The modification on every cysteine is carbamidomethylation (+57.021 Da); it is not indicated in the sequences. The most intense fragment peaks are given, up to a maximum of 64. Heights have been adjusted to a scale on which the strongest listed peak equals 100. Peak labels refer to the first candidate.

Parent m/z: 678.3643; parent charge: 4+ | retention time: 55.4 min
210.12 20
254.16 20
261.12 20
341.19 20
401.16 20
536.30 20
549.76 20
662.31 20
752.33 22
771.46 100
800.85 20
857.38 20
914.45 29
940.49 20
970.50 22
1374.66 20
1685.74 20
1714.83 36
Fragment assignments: 771.46 -> y7, 549.76 -> b9^2+, 752.33 -> b12^2+ +FEE, 800.85 -> b13^2+ +P, 970.50 -> b16^2+ +ILL
Top candidate: VTCRVEHESFEEPILLPVTLSVR
Estimated confidence: 60%
Close rivals: none of these (confidence 40%)

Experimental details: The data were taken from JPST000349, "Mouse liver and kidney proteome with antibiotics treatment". The analysed material came from Mus musculus. Recorded for this sample: material: liver. Digestion was done with trypsin. The instrument used was TripleTOF 5600.